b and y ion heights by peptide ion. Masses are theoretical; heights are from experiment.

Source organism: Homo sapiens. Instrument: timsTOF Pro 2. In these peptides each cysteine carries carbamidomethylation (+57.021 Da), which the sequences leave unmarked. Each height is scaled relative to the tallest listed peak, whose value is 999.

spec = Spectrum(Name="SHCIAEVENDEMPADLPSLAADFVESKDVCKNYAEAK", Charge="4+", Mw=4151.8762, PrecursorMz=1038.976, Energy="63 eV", ms2={
    1197.557: (882, "y10"),
    1284.516: (402, "b11"),
    1285.626: (973, "y23++"),
    1325.652: (623, "y11"),
    1371.107: (869, "b25++"),
    1414.623: (818, "b26++"),
    1415.557: (999, "b12"),
    1541.726: (298, "y13")
})

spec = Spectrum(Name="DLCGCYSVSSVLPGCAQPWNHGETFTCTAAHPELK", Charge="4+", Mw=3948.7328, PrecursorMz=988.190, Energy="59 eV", ms2={
    623.351: (344, "y5"),
    694.388: (448, "y6"),
    765.425: (560, "y7"),
    769.264: (672, "b6"),
    781.369: (198, "y14++"),
    856.296: (482, "b7"),
    866.473: (508, "y8"),
    906.920: (749, "y16++"),
    955.365: (482, "b8"),
    999.960: (388, "y17++"),
    1026.504: (551, "y9"),
    1042.397: (439, "b9"),
    1048.486: (629, "y18++"),
    1112.516: (999, "y19++"),
    1127.551: (422, "y10"),
    1148.034: (568, "y20++"),
    1256.560: (568, "y22++"),
    1274.620: (491, "y11"),
    1288.044: (465, "b23++"),
    1305.087: (103, "y23++"),
    1341.581: (241, "b12"),
    1361.629: (353, "y24++"),
    1375.667: (284, "y12"),
    1411.163: (284, "y25++"),
    1412.102: (715, "b25++"),
    1498.195: (586, "y27++"),
    1504.710: (233, "y13"),
    1561.732: (672, "y14"),
    1664.202: (439, "b30++"),
    1951.835: (431, "b18")
})

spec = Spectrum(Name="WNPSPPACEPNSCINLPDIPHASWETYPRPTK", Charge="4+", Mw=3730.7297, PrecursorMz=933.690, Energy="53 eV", ms2={
    1264.632: (999, "y10"),
    1298.634: (641, "y22++"),
    1335.669: (584, "y11"),
    1337.558: (264, "b12"),
    1347.161: (207, "y23++"),
    1411.682: (565, "y24++")
})

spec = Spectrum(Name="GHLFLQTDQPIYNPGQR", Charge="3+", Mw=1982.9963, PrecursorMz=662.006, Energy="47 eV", ms2={
    308.172: (887, "b3"),
    455.240: (920, "b4"),
    457.252: (561, "y4"),
    472.751: (685, "y8++"),
    568.324: (348, "b5"),
    571.295: (943, "y5"),
    696.383: (561, "b6"),
    734.358: (460, "y6"),
    797.430: (270, "b7"),
    847.442: (999, "y7"),
    912.457: (561, "b8"),
    944.495: (528, "y8"),
    1040.516: (258, "b9"),
    1187.580: (101, "y10"),
    1288.628: (270, "y11")
})

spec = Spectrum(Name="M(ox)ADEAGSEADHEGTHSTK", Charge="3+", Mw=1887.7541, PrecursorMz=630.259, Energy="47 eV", ms2={
    335.193: (538, "y3"),
    472.251: (560, "y4"),
    573.299: (568, "y5"),
    630.321: (469, "y6"),
    649.784: (999, "y12++"),
    759.363: (469, "y7"),
    896.422: (545, "y8"),
    1082.486: (189, "y10"),
    1211.529: (340, "y11"),
    1298.561: (416, "y12"),
    1355.582: (379, "y13")
})

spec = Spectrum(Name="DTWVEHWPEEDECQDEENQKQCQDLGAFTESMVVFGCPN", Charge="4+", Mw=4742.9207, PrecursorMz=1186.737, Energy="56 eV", ms2={
    1240.534: (768, "y11"),
    1265.562: (999, "y22++"),
    1293.011: (988, "b20++"),
    1309.548: (652, "b10"),
    1387.602: (736, "y12"),
    1911.266: (946, "b31++"),
    1976.786: (694, "b32++")
})

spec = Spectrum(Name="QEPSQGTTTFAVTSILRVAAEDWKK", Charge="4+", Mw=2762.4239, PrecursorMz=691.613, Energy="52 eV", ms2={
    570.252: (526, "b5"),
    728.321: (562, "b7"),
    758.928: (731, "y13++"),
    776.394: (820, "y6"),
    808.462: (999, "y14++"),
    843.981: (749, "y15++"),
    847.431: (580, "y7"),
    917.515: (580, "y16++"),
    1615.917: (357, "y14")
})

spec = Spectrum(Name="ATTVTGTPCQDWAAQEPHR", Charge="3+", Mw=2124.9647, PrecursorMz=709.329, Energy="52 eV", ms2={
    373.208: (283, "b4"),
    409.231: (690, "y3"),
    538.273: (404, "y4"),
    666.332: (352, "y5"),
    737.369: (335, "y6"),
    747.831: (181, "y12++"),
    808.406: (667, "y7"),
    977.447: (204, "y17++"),
    994.485: (999, "y8"),
    1109.512: (588, "y9"),
    1237.571: (447, "y10"),
    1397.602: (220, "y11"),
    1494.654: (273, "y12"),
    1753.771: (30, "y15")
})

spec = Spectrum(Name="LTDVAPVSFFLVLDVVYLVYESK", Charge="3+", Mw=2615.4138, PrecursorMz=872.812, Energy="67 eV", ms2={
    234.145: (602, "y2"),
    313.163: (544, "y5++"),
    330.166: (999, "b3"),
    363.187: (551, "y3"),
    429.234: (628, "b4"),
    500.271: (410, "b5"),
    526.251: (589, "y4"),
    550.305: (333, "y9++"),
    597.324: (589, "b6"),
    625.319: (871, "y5"),
    696.393: (410, "b7"),
    738.403: (269, "y6"),
    783.425: (506, "b8"),
    901.467: (410, "y7"),
    930.493: (371, "b9"),
    1000.535: (359, "y8"),
    1077.562: (269, "b10"),
    1201.648: (403, "y21++"),
    1214.630: (58, "y10"),
    1327.714: (147, "y11")
})

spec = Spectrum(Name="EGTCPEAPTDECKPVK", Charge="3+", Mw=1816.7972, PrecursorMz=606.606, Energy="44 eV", ms2={
    343.234: (725, "y3"),
    448.150: (894, "b4"),
    471.329: (641, "y4"),
    488.742: (820, "y8++"),
    537.268: (978, "y9++"),
    631.360: (841, "y5"),
    674.245: (221, "b6"),
    760.402: (579, "y6"),
    875.429: (473, "y7"),
    976.477: (620, "y8"),
    1073.530: (999, "y9"),
    1144.567: (841, "y10"),
    1273.609: (757, "y11"),
    1370.662: (841, "y12")
})

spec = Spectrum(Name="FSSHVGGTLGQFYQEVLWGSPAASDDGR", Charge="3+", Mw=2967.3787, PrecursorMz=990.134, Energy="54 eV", ms2={
    549.226: (487, "y5"),
    558.267: (254, "b5"),
    616.289: (171, "y12++"),
    620.263: (329, "y6"),
    665.823: (437, "y13++"),
    691.301: (333, "y7"),
    691.330: (462, "b13++"),
    755.360: (383, "b14++"),
    773.358: (237, "b8"),
    788.353: (204, "y8"),
    819.881: (362, "b15++"),
    869.415: (246, "b16++"),
    875.385: (795, "y9"),
    886.442: (83, "b9"),
    932.407: (999, "y10"),
    943.463: (200, "b10"),
    1018.997: (146, "b18++"),
    1047.508: (333, "b19++"),
    1071.522: (291, "b11"),
    1098.521: (196, "y20++"),
    1118.486: (462, "y11"),
    1139.550: (37, "b21++"),
    1210.587: (179, "b23++"),
    1218.590: (208, "b12"),
    1231.570: (200, "y12"),
    1311.617: (283, "b25++"),
    1330.639: (254, "y13"),
    1381.654: (287, "b13"),
    1397.641: (391, "b27++"),
    1459.681: (162, "y14"),
    1509.712: (200, "b14"),
    1587.740: (246, "y15"),
    1638.755: (158, "b15"),
    1737.823: (154, "b16")
})

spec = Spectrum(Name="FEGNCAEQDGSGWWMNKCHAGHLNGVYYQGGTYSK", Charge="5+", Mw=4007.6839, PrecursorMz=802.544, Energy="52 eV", ms2={
    555.277: (513, "y5"),
    611.791: (999, "y11++"),
    612.299: (666, "y6"),
    679.250: (243, "b6"),
    725.354: (319, "y13++"),
    740.357: (416, "y7"),
    808.293: (458, "b7"),
    822.394: (520, "y15++"),
    903.421: (680, "y8"),
    926.442: (444, "y17++"),
    936.352: (486, "b8"),
    1051.379: (243, "b9"),
    1066.484: (728, "y9"),
    1070.505: (416, "y19++"),
    1127.526: (527, "y20++"),
    1165.552: (284, "y10"),
    1183.462: (347, "b20++"),
    1222.574: (62, "y11"),
    1252.453: (146, "b12"),
    1280.502: (576, "b22++"),
    1286.086: (458, "y22++"),
    1336.617: (173, "y12"),
    1449.701: (513, "y13"),
    1586.760: (187, "y14"),
    1643.781: (354, "y15")
})